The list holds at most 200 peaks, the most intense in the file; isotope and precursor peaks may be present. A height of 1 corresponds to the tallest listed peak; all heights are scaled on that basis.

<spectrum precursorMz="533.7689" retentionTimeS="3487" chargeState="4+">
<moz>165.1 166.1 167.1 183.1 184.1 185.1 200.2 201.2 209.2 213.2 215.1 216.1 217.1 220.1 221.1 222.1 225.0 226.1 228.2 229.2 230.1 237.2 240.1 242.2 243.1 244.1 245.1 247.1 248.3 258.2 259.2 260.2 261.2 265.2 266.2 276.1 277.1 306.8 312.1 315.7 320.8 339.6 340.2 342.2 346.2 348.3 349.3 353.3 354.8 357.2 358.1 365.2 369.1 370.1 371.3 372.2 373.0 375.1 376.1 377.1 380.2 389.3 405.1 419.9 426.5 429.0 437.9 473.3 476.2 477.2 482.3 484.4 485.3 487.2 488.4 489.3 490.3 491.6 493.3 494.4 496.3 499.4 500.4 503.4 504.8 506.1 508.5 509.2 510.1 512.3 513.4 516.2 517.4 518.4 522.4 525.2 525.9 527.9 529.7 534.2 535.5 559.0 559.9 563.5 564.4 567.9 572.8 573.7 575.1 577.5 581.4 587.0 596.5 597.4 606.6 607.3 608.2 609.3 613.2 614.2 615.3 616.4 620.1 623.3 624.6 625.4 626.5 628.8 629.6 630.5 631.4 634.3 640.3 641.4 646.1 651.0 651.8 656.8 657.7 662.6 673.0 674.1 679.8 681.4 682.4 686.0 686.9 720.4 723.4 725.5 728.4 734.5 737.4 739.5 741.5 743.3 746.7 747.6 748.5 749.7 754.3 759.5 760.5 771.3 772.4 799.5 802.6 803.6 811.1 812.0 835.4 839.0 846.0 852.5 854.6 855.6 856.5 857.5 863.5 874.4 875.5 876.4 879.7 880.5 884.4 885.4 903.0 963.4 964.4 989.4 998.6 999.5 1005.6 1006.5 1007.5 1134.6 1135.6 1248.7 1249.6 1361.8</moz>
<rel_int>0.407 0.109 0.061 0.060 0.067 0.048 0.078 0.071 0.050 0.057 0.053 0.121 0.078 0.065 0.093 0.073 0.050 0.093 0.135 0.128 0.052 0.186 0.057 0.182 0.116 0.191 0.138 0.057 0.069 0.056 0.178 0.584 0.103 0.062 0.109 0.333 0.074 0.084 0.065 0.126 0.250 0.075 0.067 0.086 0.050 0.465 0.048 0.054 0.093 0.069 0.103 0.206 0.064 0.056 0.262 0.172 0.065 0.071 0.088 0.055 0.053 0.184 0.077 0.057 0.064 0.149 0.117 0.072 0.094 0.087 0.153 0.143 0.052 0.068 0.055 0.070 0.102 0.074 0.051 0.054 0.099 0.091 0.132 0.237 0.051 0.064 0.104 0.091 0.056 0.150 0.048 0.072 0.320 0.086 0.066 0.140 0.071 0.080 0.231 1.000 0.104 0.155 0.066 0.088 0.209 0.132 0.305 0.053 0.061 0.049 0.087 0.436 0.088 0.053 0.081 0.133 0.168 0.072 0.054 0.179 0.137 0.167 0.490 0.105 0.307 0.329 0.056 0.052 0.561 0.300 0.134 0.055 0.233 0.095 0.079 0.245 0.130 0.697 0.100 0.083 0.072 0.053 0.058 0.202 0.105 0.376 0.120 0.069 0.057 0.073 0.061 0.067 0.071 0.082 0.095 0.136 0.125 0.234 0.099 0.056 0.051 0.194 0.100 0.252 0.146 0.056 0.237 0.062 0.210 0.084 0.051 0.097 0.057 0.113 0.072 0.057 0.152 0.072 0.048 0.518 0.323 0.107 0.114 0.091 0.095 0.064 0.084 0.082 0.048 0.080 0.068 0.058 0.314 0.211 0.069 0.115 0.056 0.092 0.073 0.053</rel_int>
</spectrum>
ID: FQVHQMLNEMDELKELK - 99%
Precursor mass error: +1.1 ppm; Matched intensity: 31%; Backbone bonds with an ion: 13 of 16; Protein match: AMP deaminase 1 (AMPD1, P23109); Position in protein: 271-287; Taxon: Homo sapiens; Residues whose order the peaks leave open: F1-Q2, E12-L13, L16-K17
Interpreted peaks: 260.2 (y2), 629.6 (b10(2+)), 874.4 (y7), 587.0 (y14(3+)), 276.1 (b2), 875.5 (y7+i), 517.4 (y4), 1005.6 (y8), 624.6 (y10(2+)), 771.3 (b6), 320.8 (b5(2+)), 503.4 (y8(2+)), 640.3 (b5), 1006.5 (y8+i), 811.1 (y13(2+)), 564.4 (b9(2+)), 681.4 (y11(2+)), 759.5 (y6), 389.3 (y3), 242.2 (y2-H2O), 259.2 (b2-NH3 or y4(2+)), 512.3 (b4), 772.4 (b6+i), 567.9 (y9(2+)), 1134.6 (y9), 623.3 (b5-NH3), 760.5 (y6+i), 741.5 (y6-H2O), 884.4 (b7), 641.4 (b5+i), 1248.7 (y10), 518.4 (y4+i), 1249.6 (y10+i), 375.1 (b3), 357.2 (b3-H2O), 998.6 (b8), 885.4 (b7+i), 1135.6 (y9+i), 258.2 (b2-H2O), 380.2 (y6(2+)), 1361.8 (y11), 754.3 (b6-NH3), 863.5 (b14-H2O(2+)), 513.4 (b4+i)

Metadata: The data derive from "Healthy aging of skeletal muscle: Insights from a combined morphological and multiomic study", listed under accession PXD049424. Derived from Homo sapiens. The enzyme used for digestion was trypsin. Instrument: Orbitrap Fusion Lumos, HCD. Expect fragment mass errors of up to 0.5 m/z.